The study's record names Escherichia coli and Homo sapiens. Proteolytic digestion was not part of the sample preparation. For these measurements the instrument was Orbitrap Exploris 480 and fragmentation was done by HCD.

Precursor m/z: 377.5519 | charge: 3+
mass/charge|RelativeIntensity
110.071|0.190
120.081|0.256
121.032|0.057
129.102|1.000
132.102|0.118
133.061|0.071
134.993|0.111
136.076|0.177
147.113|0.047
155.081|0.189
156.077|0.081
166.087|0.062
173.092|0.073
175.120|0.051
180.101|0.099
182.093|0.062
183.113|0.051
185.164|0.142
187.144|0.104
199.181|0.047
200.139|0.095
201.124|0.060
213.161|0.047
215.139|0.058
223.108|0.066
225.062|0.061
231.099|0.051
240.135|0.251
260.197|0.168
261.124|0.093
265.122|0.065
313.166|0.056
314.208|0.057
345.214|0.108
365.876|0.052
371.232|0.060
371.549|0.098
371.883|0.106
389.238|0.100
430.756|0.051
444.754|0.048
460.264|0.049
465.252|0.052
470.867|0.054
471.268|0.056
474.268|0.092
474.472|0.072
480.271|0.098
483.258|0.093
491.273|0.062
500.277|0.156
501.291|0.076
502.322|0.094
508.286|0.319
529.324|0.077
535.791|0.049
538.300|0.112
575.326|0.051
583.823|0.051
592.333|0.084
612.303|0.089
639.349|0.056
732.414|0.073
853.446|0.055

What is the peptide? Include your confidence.
QAAKTEIEKL
ID confidence: 99%
Lower-ranked matches: n/a

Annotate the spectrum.
132.10: y(1), 182.09: b(2)-H2O, 260.20: y(2), 371.23: y(3)-H2O, 371.55: precursor-H2O³⁺, 371.88: precursor-H2O³⁺ 13C, 389.24: y(3), 430.76: y(7)²⁺, 483.26: b(5)-NH3, 491.27: b(9)-H2O²⁺, 500.28: b(5), 502.32: y(4), 612.30: b(6)-NH3, 732.41: y(6), 853.45: b(8)-H2O

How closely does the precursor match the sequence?
theoretical_mz=377.5520; error=-0.4 ppm.